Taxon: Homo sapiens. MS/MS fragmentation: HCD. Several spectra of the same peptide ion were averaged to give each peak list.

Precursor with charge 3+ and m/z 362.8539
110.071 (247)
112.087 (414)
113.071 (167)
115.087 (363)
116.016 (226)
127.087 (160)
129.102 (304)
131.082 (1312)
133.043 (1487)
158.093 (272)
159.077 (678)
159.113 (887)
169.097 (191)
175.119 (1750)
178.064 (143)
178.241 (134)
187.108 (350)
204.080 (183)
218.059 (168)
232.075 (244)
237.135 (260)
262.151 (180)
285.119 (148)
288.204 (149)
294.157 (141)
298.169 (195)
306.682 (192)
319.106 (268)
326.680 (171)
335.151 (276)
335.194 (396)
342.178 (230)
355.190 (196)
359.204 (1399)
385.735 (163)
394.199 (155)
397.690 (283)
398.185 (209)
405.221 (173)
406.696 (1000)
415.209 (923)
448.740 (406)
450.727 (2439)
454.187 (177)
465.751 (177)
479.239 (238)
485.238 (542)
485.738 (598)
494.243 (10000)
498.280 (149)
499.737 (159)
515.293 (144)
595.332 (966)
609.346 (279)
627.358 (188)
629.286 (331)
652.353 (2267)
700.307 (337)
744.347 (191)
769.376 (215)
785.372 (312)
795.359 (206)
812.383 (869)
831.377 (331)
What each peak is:
y1 +R 175.12
y2 +S 262.15
y3 +P 359.20
y5++ +PR 306.68
y6++ +G 335.19
y7++ +C[Carbamidomethyl] 415.21
y8++ +A 450.73
y9++ +S 494.24
b2 +VS 187.11
y1-NH3 158.09
y3-NH3 342.18
y4-NH3 498.28
y5-NH3 595.33
y5-NH3++ 298.17
y6-NH3 652.35
y6-NH3++ 326.68
y7-NH3 812.38
y7-NH3++ 406.70
y9-H2O++ 485.24
b2-H2O 169.10
a2 159.11
SA-CO internal 131.08
SA internal 159.08
AC[Carbamidomethyl]-CO internal 204.08
C[Carbamidomethyl]G internal 218.06
AC[Carbamidomethyl] internal 232.08
SAC[Carbamidomethyl] internal 319.11
imm R-NH3 112.09
imm C(cam) 133.04
y9-H2O++ 13C 485.74
Sequence: VSAC[Carbamidomethyl]GPRPSR 99%
Share of listed intensity explained: 80%; Source protein: Keratin, type II cuticular Hb3 (KRT83, P78385); Organism: Homo sapiens; Residues the ladder does not order: P6-R7